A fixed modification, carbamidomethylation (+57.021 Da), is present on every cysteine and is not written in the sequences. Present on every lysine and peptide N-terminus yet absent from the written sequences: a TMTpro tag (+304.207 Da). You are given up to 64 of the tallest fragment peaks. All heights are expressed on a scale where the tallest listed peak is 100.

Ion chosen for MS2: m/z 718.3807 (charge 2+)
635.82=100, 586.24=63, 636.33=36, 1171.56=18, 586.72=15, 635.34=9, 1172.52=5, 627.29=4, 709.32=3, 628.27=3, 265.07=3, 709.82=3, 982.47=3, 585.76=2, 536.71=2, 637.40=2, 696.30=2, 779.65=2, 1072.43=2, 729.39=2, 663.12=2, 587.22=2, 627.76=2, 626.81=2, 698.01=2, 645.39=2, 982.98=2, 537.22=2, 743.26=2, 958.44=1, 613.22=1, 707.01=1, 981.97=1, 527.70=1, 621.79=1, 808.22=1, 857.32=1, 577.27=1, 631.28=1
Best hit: YQFNTNVVF
ID confidence: 90%
Chemical formula: C62[13C]7H99N13[15N]2O18
Calculated mass: 1434.7468 Da
Share of listed intensity explained: 11%
Backbone bonds with an ion: 3 of 8
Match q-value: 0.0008
Order not fixed by the main ion series: Y1-T5, V8-F9
Annotation: b7 1171.56, b7+i 1172.52, prec-H2O²⁺ 709.32, y2 265.07, b6 1072.43, b5 958.44

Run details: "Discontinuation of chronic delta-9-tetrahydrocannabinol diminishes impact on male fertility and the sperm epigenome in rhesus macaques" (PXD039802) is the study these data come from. The analysed material came from Macaca mulatta. Recorded for this sample: run type: fraction series; material: seminal fluid; mixed conditions: pre-THC, moderate THC, heavy THC and post-discontinuation samples plus pooled reference. Enzyme used for proteolysis: trypsin. Tandem mass spectra were obtained on Orbitrap Fusion. Expect fragment mass errors of up to 0.5 m/z.